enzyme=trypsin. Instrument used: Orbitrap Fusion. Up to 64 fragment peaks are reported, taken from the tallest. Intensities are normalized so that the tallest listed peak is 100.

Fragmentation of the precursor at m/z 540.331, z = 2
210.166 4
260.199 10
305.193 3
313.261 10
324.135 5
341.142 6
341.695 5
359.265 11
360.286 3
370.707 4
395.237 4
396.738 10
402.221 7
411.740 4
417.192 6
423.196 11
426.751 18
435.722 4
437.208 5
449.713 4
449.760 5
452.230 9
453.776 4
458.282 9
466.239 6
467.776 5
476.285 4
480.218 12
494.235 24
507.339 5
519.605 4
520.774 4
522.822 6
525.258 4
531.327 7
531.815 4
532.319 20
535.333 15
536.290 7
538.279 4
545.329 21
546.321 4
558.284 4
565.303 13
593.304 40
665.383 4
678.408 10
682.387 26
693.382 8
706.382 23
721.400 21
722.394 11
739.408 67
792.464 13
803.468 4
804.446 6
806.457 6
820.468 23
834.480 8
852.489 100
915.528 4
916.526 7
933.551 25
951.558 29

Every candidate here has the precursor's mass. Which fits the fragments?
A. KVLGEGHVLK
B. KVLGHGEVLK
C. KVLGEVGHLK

(B)

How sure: high, 99%
Explained peaks: {"y2": 260.199, "a3": 313.261, "y6²⁺": 341.695, "y3": 359.265, "b8-NH3²⁺": 402.221, "internal HGEV": 423.196, "y8²⁺": 426.751, "y9-NH3²⁺": 467.776, "y9²⁺": 476.285, "a5": 507.339, "precursor-H2O²⁺": 531.327, "precursor-NH3²⁺": 531.815, "b5": 535.333, "y5": 545.329, "y6": 682.387, "b7": 721.400, "y7": 739.408, "b8": 820.468, "y8-H2O": 834.480, "y8": 852.489, "b9-H2O": 915.528, "b9-NH3": 916.526, "b9": 933.551, "y9": 951.558}